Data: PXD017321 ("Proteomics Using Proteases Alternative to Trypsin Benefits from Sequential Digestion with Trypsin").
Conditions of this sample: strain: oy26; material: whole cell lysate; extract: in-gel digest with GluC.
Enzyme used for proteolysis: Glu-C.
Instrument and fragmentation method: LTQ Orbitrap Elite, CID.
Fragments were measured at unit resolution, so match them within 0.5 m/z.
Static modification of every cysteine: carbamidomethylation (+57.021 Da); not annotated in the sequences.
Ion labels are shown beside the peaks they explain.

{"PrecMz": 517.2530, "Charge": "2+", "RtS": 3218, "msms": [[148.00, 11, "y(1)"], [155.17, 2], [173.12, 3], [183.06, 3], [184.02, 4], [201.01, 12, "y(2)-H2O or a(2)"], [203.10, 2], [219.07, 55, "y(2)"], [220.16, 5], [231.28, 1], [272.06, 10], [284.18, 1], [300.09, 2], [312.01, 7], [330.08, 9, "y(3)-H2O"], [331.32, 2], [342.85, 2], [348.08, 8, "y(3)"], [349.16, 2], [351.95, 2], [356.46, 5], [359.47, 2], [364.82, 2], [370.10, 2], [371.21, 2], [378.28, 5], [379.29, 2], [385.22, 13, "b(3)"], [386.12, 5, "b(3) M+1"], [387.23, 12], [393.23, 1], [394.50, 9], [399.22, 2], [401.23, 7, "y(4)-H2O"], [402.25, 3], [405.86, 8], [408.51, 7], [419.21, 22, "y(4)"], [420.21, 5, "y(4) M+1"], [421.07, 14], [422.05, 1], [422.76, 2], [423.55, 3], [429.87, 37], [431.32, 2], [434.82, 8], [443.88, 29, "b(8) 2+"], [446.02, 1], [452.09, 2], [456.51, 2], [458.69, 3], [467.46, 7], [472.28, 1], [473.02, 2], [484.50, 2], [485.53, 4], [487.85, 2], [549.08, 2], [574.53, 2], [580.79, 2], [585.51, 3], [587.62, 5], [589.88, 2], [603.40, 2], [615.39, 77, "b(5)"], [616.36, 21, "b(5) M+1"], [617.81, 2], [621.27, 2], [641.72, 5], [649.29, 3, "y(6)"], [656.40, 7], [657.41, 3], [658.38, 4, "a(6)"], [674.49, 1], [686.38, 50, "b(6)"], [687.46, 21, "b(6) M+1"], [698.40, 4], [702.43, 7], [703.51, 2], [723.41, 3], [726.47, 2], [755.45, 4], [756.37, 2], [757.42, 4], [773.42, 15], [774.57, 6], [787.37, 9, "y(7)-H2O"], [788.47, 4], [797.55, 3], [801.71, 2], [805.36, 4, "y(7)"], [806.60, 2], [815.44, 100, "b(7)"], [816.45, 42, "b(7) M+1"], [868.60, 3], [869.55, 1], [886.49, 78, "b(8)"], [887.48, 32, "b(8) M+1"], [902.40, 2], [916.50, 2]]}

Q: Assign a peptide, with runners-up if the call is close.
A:
  IDRMVAEAE, secure